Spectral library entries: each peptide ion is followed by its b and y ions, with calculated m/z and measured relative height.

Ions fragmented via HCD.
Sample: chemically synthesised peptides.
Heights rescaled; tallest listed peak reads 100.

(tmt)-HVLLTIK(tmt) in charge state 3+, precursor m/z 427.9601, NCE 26
184.1182 2 b1(2+)
233.6524 15 b2(2+)
245.1835 7 y2(2+)
290.1944 41 b3(2+)
295.7074 5 y3(2+)
346.7365 18 b4(2+)
352.2494 3 y4(2+)
367.2291 35 b1
376.2757 100 y1
397.2603 12 b5(2+)
466.2975 76 b2
489.3598 67 y2
579.3816 83 b3
590.4075 93 y3
692.4656 22 b4
703.4915 29 y4
793.5134 9 b5

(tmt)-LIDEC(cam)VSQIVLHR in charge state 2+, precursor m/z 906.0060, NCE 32
175.1190 75 y1
343.2543 100 b1
456.3383 50 b2
571.3653 75 b3
1240.6467 50 y10
1355.6736 25 y11
1468.7577 25 y12
1636.8929 25 b12

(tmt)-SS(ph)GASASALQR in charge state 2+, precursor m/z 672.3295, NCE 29
175.1190 52 y1
303.1775 12 y2
317.2022 18 b1
416.2616 8 y3
484.2006 47 b2
487.2987 9 y4
574.3307 8 y5
612.2592 23 b4
645.3679 13 y6
732.3999 21 y7
803.4370 7 y8
860.4584 100 y9
1041.4816 13 b9
1169.5400 12 b10

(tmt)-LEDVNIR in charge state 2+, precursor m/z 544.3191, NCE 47
175.1190 62 y1
288.2030 10 y2
343.2543 17 b1
402.2459 5 y3
472.2969 18 b2
501.3144 46 y4
587.3238 100 b3
616.3413 8 y5
686.3922 14 b4
745.3839 4 y6
800.4351 11 b5

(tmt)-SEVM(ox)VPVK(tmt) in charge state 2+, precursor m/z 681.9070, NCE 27
317.2022 15 b1
376.2757 37 y1
446.2448 32 b2
475.3441 2 y2
545.3132 24 b3
572.3969 100 y3
671.4653 15 y4
692.3486 17 b4
791.4171 34 b5
818.5007 8 y5
917.5692 7 y6
987.5382 6 b7
1046.6117 3 y7

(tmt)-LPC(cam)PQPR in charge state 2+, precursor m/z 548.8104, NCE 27
175.1190 3 y1
272.1717 6 y2
343.2543 100 b1
377.6869 5 y6(2+)
497.2831 4 y4
600.3377 12 b3
754.3665 57 y6
825.4490 11 b5

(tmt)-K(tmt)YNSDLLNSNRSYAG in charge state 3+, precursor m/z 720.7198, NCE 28
147.0764 3 y2
294.2177 6 b1(2+)
310.1397 1 y3
375.7494 6 b2(2+)
432.7708 13 b3(2+)
476.2868 6 b4(2+)
533.8003 100 b5(2+)
553.2729 2 y5
587.4281 1 b1
590.3423 30 b6(2+)
646.8843 31 b7(2+)
667.3158 2 y6
703.9058 14 b8(2+)
747.4219 4 b9(2+)
754.3478 6 y7
804.4433 2 b10(2+)
868.3907 12 y8
981.4749 7 y9
1066.5934 1 b5
1094.5588 13 y10
1209.5858 1 y11
1296.6179 1 y12

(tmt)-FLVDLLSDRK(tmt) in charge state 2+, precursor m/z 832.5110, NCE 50
376.2757 42 y1
377.2386 100 b1
490.3227 41 b2
532.3768 25 y2
589.3911 13 b3
647.4038 2 y3
704.4180 68 b4
734.4358 1 y4
817.5021 7 b5
847.5199 2 y5
960.6039 11 y6
1017.6182 1 b7
1075.6309 1 y7
1174.6993 1 y8

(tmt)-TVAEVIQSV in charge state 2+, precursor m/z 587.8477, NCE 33
118.0863 8 y1
205.1183 22 y2
331.2179 2 b1
333.1768 7 y3
430.2863 4 b2
501.3234 6 b3
630.3660 55 b4
729.4344 100 b5
842.5185 44 b6
970.5771 10 b7

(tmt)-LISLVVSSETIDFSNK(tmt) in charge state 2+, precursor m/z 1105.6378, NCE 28
343.2543 56 b1
376.2757 24 y1
456.3383 54 b2
490.3187 16 y2
543.3704 45 b3
577.3507 25 y3
656.4544 69 b4
724.4191 72 y4
755.5228 100 b5
839.4460 36 y5
854.5912 72 b6
941.6233 27 b7
952.5301 16 y6
1028.6553 4 b8
1053.5778 26 y7
1157.6979 14 b9
1182.6204 15 y8
1258.7456 14 b10
1269.6525 29 y9
1356.6844 76 y10
1371.8296 7 b11
1455.7528 64 y11
1486.8566 29 b12
1554.8213 34 y12
1633.9250 6 b13
1667.9053 9 y13
1720.9570 3 b14
1754.9374 27 y14
1835.0000 2 b15
1868.0215 13 y15